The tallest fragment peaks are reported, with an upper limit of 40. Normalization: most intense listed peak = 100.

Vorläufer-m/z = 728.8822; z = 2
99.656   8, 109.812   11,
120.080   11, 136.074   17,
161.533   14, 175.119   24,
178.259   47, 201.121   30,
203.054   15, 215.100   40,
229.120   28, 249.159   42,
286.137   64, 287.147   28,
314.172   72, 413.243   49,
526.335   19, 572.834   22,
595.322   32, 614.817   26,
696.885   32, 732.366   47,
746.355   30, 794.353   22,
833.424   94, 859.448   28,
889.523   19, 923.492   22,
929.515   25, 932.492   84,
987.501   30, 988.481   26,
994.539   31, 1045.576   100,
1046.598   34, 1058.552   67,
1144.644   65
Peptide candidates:
#1 DLGIAQLSM(ox)HSIR (confidence 99%)
PTMs: oxidation on M9 | Formula: C61H105N19O20S | Calculated monoisotopic mass: 1455.7504 Da | Bond coverage: 7 of 12 | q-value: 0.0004 | Measured neutral mass: 1455.750 Da | Order not shown by the fragments: D1-L2, S8-I12
Identified fragments:
mz,ion
175.12,y1
201.12,a2
229.12,b2
286.14,b3
614.82,y11++
696.89,precursor-CH4SO++
746.36,y6
859.45,y7
987.50,y8
994.54,y9-CH4SO
1058.55,y9

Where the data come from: The sample: organism: Saccharomyces cerevisiae. Cleavage enzyme: trypsin. The fragmentation method was HCD.